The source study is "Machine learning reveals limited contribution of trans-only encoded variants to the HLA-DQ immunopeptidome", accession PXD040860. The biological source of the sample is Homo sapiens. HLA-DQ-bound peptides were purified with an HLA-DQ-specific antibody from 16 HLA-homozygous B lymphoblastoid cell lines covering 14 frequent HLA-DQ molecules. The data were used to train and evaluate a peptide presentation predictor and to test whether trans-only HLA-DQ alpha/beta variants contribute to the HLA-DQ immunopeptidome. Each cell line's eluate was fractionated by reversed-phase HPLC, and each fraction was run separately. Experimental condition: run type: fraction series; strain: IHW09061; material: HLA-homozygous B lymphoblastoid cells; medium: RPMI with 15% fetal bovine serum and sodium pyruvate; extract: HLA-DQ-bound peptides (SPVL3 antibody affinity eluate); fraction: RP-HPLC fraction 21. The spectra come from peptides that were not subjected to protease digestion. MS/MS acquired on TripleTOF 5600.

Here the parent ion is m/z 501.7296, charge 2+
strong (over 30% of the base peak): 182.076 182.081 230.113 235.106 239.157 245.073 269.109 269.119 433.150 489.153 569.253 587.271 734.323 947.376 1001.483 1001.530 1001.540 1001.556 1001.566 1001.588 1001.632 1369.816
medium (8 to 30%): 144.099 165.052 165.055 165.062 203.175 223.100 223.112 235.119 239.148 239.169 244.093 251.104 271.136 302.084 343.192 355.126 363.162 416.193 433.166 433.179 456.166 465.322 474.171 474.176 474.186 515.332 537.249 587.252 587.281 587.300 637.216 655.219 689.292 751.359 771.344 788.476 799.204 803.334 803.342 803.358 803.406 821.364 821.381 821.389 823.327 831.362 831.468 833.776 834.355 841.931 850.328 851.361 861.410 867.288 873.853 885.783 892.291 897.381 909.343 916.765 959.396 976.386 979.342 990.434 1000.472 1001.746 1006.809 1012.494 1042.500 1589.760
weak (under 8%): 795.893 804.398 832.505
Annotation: {"y1": 182.081, "b2": 245.073, "y2-18": 251.104, "y2": 269.109, "int(TQI)": 343.192, "y3": 416.193, "b4-18": 456.166, "b4": 474.186, "b5-18": 569.253, "b5": 587.271, "b6": 734.323, "b7-18": 803.358, "b7": 821.364}
Possible peptides: {"DETQIFSY": 0.85, "DEVKDFSY": 0.15}
The evidence is split between these peptides.
Modified residues: none | Molecular formula: C45H63N9O17 | Calculated mass: 1001.4342 Da | Explained intensity: 22% | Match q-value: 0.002 | Protein's organism: Homo sapiens | Stretches of unproven order: D1-E2, T3-Q4